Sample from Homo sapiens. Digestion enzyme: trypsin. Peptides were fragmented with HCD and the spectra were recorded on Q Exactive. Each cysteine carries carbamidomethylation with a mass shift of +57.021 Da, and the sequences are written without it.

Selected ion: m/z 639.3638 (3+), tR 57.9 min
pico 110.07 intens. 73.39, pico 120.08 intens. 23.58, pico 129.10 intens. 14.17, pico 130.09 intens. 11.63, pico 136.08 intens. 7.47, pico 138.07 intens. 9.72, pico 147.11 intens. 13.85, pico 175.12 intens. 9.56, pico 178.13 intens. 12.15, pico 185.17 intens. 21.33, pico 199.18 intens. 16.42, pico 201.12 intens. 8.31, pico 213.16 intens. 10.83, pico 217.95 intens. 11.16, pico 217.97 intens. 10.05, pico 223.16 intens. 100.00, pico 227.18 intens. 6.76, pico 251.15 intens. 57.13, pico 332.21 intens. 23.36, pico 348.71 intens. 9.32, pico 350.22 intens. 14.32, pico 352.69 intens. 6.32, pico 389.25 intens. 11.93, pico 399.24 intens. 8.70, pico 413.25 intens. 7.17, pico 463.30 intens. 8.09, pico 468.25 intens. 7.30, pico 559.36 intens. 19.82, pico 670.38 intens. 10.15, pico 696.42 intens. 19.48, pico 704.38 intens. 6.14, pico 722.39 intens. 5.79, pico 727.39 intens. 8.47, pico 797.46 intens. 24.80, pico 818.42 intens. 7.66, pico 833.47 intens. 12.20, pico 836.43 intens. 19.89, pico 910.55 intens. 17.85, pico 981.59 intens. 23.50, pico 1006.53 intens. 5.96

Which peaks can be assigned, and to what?
y(1) 147.11
y(2) 389.25
y(4) 559.36
y(5) 696.42
y(5) 2+ 348.71
y(6) 797.46
y(6) 2+ 399.24
y(7) 910.55
y(8) 981.59
y(13) 2+ 727.39
y(15) 2+ 833.47
b(2) 251.15
b(3) 350.22
b(4) 463.30
b(7) 722.39
b(8) 836.43
b(9) 2+ 468.25
b(10) 1006.53
y(1)-H2O 129.10
y(1)-NH3 130.09
b(3)-H2O 332.21
b(7)-H2O 704.38
b(7)-H2O 2+ 352.69
b(8)-H2O 818.42
a(2) 223.16
internal IV-CO 185.17
internal IV 213.16
internal GLK(+114.04) 413.25
imm H 110.07

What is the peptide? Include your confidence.
HIVIDGSNVAITHGLK(+114.04)K - near certain

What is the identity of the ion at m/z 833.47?
The peak at m/z 833.47 is the ion y(15) 2+, which here means the last 15 residues (VIDGSNVAITHGLKK), charge 2+.